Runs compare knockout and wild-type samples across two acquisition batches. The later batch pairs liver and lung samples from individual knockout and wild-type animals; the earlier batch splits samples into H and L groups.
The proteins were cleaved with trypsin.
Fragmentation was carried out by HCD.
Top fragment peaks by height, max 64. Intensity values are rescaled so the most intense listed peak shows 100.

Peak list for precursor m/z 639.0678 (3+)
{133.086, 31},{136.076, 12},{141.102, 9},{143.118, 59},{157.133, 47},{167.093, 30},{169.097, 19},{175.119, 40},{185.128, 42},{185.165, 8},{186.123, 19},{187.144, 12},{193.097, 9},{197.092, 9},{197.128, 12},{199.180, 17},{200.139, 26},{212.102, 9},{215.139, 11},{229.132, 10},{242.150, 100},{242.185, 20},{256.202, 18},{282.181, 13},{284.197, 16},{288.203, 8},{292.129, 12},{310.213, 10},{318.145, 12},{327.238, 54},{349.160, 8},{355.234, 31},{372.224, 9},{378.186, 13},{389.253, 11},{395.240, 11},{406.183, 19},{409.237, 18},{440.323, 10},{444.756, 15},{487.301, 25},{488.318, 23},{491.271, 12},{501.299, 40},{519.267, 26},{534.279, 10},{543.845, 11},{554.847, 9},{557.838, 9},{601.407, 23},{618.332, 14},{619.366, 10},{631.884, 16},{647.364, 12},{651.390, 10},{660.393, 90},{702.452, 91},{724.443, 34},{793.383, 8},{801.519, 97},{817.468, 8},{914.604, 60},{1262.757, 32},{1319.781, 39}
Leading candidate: LAGLLKPGGH(cam)LVTLVTLR - fair
Annotated peaks:
157.133  a2
175.119  y1
185.128  b2
186.123  y3-H2O++
187.144  int TL-CO
197.128  int TL-H2O
212.102  int PGG
215.139  int TL
242.150  b3
242.185  int LK
284.197  int GLL
288.203  y2
327.238  a4
355.234  b4
372.224  y3-NH3
389.253  y3
406.183  int PGGH(cam)
488.318  y4
501.299  b10++
519.267  int PGGH(cam)L
554.847  y9++
557.838  b11++
601.407  y5
618.332  int PGGH(cam)LV
651.390  y12-H2O++
660.393  y12++
702.452  y6
724.443  y13++
801.519  y7
914.604  y8
1319.781  y12